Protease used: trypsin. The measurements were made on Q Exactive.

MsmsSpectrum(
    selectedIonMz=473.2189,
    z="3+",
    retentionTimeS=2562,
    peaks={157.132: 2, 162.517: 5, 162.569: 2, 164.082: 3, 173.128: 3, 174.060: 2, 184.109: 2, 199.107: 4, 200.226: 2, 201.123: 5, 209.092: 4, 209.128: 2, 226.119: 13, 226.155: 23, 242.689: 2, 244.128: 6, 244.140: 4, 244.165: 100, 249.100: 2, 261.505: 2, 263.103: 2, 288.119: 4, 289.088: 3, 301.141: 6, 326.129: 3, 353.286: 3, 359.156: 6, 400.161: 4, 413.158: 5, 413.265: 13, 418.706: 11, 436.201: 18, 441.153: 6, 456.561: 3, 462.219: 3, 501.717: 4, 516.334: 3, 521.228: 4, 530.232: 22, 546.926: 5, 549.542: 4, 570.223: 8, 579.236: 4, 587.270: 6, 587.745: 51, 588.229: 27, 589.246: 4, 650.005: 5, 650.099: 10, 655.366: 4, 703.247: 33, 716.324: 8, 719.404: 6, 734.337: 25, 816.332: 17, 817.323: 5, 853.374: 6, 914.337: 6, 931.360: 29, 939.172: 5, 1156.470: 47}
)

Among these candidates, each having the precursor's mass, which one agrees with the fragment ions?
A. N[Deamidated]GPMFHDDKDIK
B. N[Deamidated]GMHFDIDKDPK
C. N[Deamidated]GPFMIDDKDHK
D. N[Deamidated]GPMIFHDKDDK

B

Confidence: fairly high
Assigned peaks: 226.155 = y2-H2O, 244.128 = internal DK, 244.165 = y2, 263.103 = internal FD, 326.129 = internal GMH, 359.156 = internal DKD, 400.161 = b7-NH3^2, 413.158 = a4, 441.153 = b4, 521.228 = b9-H2O^2, 530.232 = b9^2, 579.236 = b10-NH3^2, 587.745 = b10^2, 588.229 = b5, 703.247 = b6, 816.332 = b7, 914.337 = b8-NH3, 931.360 = b8, 1156.470 = b10-H2O